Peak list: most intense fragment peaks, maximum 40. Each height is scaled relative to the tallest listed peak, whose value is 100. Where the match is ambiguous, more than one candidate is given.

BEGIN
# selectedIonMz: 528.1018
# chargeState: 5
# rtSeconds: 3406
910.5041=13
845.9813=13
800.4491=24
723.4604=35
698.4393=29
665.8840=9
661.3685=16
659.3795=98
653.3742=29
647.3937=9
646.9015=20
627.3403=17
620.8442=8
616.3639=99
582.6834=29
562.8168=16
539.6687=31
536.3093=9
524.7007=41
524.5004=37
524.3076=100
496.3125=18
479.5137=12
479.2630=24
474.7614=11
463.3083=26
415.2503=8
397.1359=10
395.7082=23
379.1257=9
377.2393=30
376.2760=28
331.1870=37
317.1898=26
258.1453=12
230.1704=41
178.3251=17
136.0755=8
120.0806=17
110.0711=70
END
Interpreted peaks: 376.2760: y1, 463.3083: y2, 723.4604: y4, 646.9015: y7^2, 539.6687: y10^3, 582.6834: y11^3, 616.3639: y12^3, 659.3795: y13^3, 377.2393: b1, 524.3076: b2, 661.3685: b3, 331.1870: b3^2, 395.7082: b4^2, 496.3125: a2, 524.5004: p-H2O^5, 524.7007: p-NH3^5, 110.0711: immonium H, 120.0806: immonium F, 230.1704: tag ion
Candidate sequences: {"[+229.1629]-FFHETEAPRPK[+229.1629]DFLSK[+229.1629]": "confident"}
Mods: a TMT 6/10/11-plex tag on the N-terminus, a TMT 6/10/11-plex tag on K11 and a TMT 6/10/11-plex tag on K16
Formula: C115[13C]12H193N26[15N]3O31
Bond coverage: 10 of 15
Protein match: NADH dehydrogenase [ubiquinone] 1 alpha subcomplex subunit 6 (NDUFA6, P56556)
Precursor neutral mass: 2635.473 Da
Residues whose order the peaks leave open: A7-R9, P10-D12, F13-L14

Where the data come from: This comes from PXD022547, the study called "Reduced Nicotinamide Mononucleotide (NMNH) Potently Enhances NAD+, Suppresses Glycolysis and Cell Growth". The sample was taken from Homo sapiens. Experimental condition: material: cultured cells. Peptides were generated by digestion with trypsin. Mass spectrometer: Orbitrap Fusion Lumos. Fragmentation method: HCD.